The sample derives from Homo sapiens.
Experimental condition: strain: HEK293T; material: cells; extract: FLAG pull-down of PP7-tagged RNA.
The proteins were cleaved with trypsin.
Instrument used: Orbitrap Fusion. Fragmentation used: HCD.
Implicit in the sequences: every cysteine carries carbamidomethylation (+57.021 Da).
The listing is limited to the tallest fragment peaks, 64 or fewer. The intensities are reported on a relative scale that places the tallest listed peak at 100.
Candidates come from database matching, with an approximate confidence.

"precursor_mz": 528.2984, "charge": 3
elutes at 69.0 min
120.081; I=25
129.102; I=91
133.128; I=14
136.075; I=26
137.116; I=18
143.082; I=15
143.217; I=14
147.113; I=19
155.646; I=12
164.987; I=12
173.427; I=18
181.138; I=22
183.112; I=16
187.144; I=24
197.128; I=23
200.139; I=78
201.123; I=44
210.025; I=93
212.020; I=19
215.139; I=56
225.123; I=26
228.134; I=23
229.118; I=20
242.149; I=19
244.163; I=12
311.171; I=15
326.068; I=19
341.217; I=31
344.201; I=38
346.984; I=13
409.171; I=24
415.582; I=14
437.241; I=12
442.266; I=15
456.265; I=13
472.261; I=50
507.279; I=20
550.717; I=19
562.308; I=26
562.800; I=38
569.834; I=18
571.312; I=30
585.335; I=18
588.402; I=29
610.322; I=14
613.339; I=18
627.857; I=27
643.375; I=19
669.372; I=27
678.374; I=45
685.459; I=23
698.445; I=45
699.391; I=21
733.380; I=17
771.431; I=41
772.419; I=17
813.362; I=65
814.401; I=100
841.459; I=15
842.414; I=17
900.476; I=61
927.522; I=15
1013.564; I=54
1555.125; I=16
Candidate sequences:
1. NLTLQLEQESNK(+4)R(+6)	very high, 99%
Modifications: a SILAC label on K12 and a heavy SILAC label on R13
Elemental formula: C59[13C]6H109[2H]4N21O24
Theoretical neutral mass: 1581.8720 Da
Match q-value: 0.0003
Protein's organism: Homo sapiens
Observed mass: 1581.873 Da
Ions assigned: 200.139 a2 | 900.476 y7 | 1013.564 y8 | 678.374 y11^2+ | 771.431 y6 | 562.800 y9-17^2+ | 571.312 y9^2+ | 627.857 y10^2+ | 669.372 y11-18^2+ | 562.308 y9-18^2+ | 228.134 b2 | 181.138 y1 | 507.279 y8^2+ | 643.375 y5 | 442.266 b4 | 311.171 b3-18